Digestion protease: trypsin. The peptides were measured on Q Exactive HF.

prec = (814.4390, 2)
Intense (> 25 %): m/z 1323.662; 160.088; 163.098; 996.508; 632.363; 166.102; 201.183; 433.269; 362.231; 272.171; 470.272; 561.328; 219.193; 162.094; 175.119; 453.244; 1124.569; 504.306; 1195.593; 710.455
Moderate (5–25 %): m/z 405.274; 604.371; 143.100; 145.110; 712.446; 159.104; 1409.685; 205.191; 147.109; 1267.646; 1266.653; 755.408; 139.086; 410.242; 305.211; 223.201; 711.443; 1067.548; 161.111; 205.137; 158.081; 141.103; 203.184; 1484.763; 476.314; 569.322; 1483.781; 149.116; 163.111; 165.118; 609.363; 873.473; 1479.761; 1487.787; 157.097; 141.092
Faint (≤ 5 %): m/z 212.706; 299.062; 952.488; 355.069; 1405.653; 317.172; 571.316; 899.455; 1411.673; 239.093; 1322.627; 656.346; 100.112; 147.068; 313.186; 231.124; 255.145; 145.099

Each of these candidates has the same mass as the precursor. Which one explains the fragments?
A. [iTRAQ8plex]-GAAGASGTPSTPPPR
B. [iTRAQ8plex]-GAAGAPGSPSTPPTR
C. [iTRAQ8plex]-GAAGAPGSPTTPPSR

B.

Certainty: very likely, 95%
Ions assigned: 175.119 [y1], 305.211 [intact tag], 362.231 [b1], 405.274 [a2], 433.269 [b2], 453.244 [y4-NH3], 470.272 [y4], 476.314 [a3], 504.306 [b3], 561.328 [b4], 571.316 [y5], 604.371 [a5], 632.363 [b5], 755.408 [y7], 873.473 [b8], 899.455 [y9], 996.508 [y10], 1067.548 [y11], 1124.569 [y12], 1195.593 [y13], 1266.653 [y14], 1267.646 [y14 M+1]